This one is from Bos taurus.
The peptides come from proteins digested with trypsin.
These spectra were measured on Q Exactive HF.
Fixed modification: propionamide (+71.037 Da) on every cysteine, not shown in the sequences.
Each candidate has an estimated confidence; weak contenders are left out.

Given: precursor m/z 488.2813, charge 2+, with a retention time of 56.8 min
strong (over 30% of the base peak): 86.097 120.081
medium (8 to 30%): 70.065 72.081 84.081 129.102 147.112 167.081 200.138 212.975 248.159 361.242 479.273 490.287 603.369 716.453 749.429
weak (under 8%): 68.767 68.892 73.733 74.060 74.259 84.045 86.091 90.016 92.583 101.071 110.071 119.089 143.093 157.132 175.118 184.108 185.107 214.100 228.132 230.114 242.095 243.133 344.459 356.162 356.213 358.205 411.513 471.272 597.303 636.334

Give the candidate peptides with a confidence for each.
QMLLELTK
Certainty: very high, 99%

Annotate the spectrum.
74.060,immonium T
84.045,immonium E-H2O
84.081,immonium K-NH3
86.097,immonium L/I
101.071,a1
129.102,y1-H2O
147.112,y1
242.095,b2-H2O
243.133,int. LE
248.159,y2
356.162,b3-NH3
361.242,y3
479.273,prec-H2O++
490.287,y4
597.303,b5-H2O
603.369,y5
716.453,y6

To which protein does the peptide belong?
BCL2 like 13 (BCL2L13, A0AAA9SC71), residues 162 to 169.

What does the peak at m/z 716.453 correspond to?
The peak at m/z 716.453 is the ion y6, which here means the last 6 residues (LLELTK), charge 1+.